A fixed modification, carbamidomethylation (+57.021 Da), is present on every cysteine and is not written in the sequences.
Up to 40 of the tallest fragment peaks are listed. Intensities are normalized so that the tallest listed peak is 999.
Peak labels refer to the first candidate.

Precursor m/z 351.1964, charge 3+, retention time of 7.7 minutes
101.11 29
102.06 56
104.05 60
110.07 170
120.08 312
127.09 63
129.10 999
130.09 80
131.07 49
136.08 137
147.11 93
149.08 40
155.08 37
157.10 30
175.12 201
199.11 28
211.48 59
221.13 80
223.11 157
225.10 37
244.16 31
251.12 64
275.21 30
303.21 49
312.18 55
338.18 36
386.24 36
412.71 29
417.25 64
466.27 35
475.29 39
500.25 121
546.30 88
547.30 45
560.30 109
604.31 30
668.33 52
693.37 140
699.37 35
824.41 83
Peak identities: {"K immonium": 101.11, "E immonium": 102.06, "M immonium": 104.05, "F immonium": 120.08, "y1": 175.12, "y2": 303.21, "y5-H2O++": 338.18, "y6++": 412.71, "y3": 417.25, "y4": 546.30, "y5": 693.37, "y6": 824.41}
Assignment: VKMFENKR, 99%
Mods: none | Formula: C46H78N14O12S | Calculated monoisotopic mass: 1050.5644 Da | Precursor mass error: +2.8 ppm | Explained intensity: 30% | Bonds covered: 6 of 7 | Precursor neutral mass: 1050.567 Da | Residues whose order the peaks leave open: V1-K2

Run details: The specimen is from Mus musculus. Sample details: strain: C57BL/6; material: testis lysate; treatment: anti-TSSK2 immunoprecipitation; extract: co-immunoprecipitation on Protein G beads. Digestion: trypsin. Run on Q Exactive HF, fragmented with HCD.